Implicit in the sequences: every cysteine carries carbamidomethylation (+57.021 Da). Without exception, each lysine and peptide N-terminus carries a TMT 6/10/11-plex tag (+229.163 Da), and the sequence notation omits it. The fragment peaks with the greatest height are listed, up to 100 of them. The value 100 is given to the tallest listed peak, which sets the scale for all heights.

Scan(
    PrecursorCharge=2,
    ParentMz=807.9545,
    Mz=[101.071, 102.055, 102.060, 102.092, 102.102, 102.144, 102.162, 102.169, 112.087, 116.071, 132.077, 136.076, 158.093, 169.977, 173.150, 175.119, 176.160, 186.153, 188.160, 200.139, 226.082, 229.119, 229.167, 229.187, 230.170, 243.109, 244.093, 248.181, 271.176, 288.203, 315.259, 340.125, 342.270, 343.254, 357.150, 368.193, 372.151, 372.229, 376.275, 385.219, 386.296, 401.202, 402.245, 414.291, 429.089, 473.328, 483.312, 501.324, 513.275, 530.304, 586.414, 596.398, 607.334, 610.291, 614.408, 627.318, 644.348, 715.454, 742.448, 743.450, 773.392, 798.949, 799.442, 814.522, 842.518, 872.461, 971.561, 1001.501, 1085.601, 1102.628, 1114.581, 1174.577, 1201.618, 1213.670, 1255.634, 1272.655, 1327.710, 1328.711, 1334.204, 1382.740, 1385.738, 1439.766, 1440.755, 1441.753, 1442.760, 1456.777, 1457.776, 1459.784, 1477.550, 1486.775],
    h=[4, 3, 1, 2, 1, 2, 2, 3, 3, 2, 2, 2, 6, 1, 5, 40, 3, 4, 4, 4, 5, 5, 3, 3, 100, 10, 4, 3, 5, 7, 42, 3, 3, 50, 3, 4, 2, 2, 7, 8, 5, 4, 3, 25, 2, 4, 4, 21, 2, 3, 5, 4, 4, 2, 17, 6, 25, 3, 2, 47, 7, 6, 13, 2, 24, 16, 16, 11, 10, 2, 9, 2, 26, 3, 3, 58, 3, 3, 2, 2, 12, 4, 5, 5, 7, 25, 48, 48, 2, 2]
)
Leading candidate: IASLEVENQNLR
How sure: 99%
Mass error: +0.3 ppm | Matched intensity: 74% | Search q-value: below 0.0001 | Precursor neutral mass: 1613.894 Da | Residues whose order the peaks leave open: none
Interpreted peaks:
- immonium Q, 101.071
- immonium E, 102.055
- immonium R-NH3, 112.087
- y1-NH3, 158.093
- y1, 175.119
- int. EN-H2O, 226.082
- int. EV, 229.119
- cleaved tag, 230.170
- int. NQ, 243.109
- int. EN, 244.093
- y2-NH3, 271.176
- y2, 288.203
- a1, 315.259
- b1, 343.254
- int. NQN, 357.150
- int. ENQ, 372.151
- y3-NH3, 385.219
- a2, 386.296
- int. ASLE, 401.202
- y3, 402.245
- b2, 414.291
- a3, 473.328
- b3-H2O, 483.312
- b3, 501.324
- y4-NH3, 513.275
- y4, 530.304
- a4, 586.414
- b4-H2O, 596.398
- b4, 614.408
- y5-NH3, 627.318
- y5, 644.348
- a5, 715.454
- b5, 743.450
- y6, 773.392
- parent-H2O²⁺, 798.949
- parent-NH3²⁺, 799.442
- a6, 814.522
- b6, 842.518
- y7, 872.461
- b7, 971.561
- y8, 1001.501
- b8, 1085.601
- y9, 1114.581
- y10, 1201.618
- b9, 1213.670
- y11-NH3, 1255.634
- y11, 1272.655
- b10, 1327.710
- b10 iso1, 1328.711

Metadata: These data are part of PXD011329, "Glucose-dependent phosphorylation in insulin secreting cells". Species: Rattus norvegicus. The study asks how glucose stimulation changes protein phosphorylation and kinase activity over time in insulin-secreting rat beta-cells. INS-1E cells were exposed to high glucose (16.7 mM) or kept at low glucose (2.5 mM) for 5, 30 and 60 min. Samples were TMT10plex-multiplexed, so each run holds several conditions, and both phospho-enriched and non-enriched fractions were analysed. Sample conditions: strain: INS-1E; material: cell lysate; medium: Krebs-Ringer bicarbonate HEPES buffer; multiplexed conditions: high glucose 16.7 mM and low glucose 2.5 mM at 5, 30 and 60 min. Proteolysis: trypsin. The experiment used LTQ Orbitrap Elite as its mass spectrometer.